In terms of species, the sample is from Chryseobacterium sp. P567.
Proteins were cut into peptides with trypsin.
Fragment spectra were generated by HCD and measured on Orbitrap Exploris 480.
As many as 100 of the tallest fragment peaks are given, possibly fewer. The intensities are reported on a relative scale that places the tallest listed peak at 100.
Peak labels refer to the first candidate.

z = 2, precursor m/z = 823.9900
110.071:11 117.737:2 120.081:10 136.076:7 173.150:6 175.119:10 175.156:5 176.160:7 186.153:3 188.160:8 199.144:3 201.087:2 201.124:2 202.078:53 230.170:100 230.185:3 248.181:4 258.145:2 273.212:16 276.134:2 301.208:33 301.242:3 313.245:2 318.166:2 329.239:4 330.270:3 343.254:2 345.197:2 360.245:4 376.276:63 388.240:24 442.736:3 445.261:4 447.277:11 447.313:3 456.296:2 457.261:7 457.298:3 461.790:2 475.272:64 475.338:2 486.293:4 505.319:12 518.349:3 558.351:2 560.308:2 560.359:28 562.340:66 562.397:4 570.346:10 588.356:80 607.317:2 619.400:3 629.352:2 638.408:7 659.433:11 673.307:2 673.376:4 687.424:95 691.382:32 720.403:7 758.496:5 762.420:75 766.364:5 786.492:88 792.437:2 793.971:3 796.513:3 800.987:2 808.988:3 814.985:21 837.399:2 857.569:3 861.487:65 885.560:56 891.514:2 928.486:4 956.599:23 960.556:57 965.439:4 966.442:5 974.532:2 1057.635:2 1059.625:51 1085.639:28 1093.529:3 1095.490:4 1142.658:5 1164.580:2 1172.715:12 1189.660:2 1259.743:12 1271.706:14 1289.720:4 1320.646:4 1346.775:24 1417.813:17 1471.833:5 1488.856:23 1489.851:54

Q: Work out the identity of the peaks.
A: y1 +K(tmt) at 376.276 | y2 +E at 505.319 | y3 +G at 562.340 | y4 +E at 691.382 | y5 +A at 762.420 | y6 +V at 861.487 | y7 +V at 960.556 | y8 +V at 1059.625 | y9 +I at 1172.715 | y10 +S at 1259.743 | y11 +S at 1346.775 | b1 +(tmt)-A at 301.208 | b2 +S at 388.240 | b3 +S at 475.272 | b4 +I at 588.356 | b5 +V at 687.424 | b6 +V at 786.492 | b7 +V at 885.560 | b8 +A at 956.599 | b9 +E at 1085.639 | b10 +G at 1142.658 | b11 +E at 1271.706 | y4-H2O at 673.376 | b3-H2O at 457.261 | b4-H2O at 570.346 | a1 at 273.212 | a2 at 360.245 | a3 at 447.277 | a4 at 560.359 | a5 at 659.433 | a6 at 758.496 | a7 at 857.569 | parent-H2O++ at 814.985 | int VV at 199.144 | int AE at 201.087 | int SI at 201.124 | tag ion at 230.170

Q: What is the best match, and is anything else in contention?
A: (tmt)-ASSIVVVAEGEK(tmt)
ID confidence: 99%
Likely also present: (tmt)-VQVSNGDIGFIDR (2+, m/z 824.95): y1 at 175.119 | b2 at 457.298 | y5 at 607.317 | y6 at 720.403 | y10 at 1093.529 | y12 at 1320.646